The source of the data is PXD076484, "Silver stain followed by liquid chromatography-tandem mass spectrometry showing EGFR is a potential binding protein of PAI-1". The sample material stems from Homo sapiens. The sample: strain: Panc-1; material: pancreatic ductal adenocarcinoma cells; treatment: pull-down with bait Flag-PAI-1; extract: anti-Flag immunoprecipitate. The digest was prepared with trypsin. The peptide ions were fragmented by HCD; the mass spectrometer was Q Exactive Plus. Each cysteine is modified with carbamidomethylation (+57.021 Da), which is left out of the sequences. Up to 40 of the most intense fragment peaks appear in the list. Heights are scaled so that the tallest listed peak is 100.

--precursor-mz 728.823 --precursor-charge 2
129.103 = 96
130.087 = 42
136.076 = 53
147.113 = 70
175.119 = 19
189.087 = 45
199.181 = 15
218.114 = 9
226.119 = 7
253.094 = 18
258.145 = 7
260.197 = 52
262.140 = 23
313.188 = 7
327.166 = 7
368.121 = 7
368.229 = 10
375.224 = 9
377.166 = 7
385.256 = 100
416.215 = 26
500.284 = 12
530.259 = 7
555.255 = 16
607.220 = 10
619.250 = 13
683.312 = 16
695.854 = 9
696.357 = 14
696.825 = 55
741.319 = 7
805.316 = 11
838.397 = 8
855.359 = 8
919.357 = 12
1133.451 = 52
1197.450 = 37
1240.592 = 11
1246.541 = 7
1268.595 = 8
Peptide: M(ox)RAEDGENYDIK
Confidence: 99%
Mods: oxidation on M1 | Explained intensity: 58% | Bond coverage: 6 of 11 | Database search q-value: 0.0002
Peak identities: 129.10 [y1-H2O+], 147.11 [y1+], 696.83 [prec-CH4SO++], 136.08 [immonium Y], 1133.45 [b10-CH4SO+], 260.20 [y2+], 130.09 [y1-NH3+], 1197.45 [b10+], 555.26 [b5-CH4SO+], 619.25 [b5+], 919.36 [b8+], 805.32 [b7+], 375.22 [y3+], 838.40 [y7+], 855.36 [b8-CH4SO+], 1246.54 [b11-CH4SO+], 741.32 [b7-CH4SO+]